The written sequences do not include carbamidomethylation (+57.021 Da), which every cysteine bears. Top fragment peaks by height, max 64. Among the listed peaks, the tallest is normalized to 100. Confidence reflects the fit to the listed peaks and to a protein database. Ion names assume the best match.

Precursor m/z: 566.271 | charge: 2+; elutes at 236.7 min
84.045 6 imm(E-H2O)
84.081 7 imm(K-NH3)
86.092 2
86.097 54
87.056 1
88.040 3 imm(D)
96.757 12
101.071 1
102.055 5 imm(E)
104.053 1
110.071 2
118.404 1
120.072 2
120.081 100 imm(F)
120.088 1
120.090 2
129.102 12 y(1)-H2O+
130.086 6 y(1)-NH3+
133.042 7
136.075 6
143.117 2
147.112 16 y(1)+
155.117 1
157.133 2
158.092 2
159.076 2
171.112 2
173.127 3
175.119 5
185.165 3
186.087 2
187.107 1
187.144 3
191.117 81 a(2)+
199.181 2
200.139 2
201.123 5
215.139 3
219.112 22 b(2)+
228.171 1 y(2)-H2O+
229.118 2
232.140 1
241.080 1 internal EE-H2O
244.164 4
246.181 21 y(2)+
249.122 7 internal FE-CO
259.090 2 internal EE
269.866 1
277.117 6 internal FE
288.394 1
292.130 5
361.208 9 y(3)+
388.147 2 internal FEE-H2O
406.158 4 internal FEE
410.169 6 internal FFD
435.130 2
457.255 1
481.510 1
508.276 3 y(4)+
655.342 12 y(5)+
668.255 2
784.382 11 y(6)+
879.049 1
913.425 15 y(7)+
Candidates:
* AFEEFFDVK [confident, 99%]
Mods: none
Elemental formula: C55H74N10O16
Calculated monoisotopic mass: 1130.5284 Da
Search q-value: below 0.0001
Protein: JmjC domain-containing protein (TRIADDRAFT_57484, B3RZK0)
Position in protein: 372-380
Residues whose order the peaks leave open: A1-F2

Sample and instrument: Taxonomy: Trichoplax sp. H2. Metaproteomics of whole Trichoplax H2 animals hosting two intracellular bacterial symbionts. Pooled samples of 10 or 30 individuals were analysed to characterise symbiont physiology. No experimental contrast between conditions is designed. FASP digestion of pooled Trichoplax (10 or 30 animals), 0.8-3 ug peptide, nanoLC 75 cm C18 column with 460 min gradient, Q Exactive Plus. Digestion was done with trypsin. The technique used to fragment the peptides was HCD.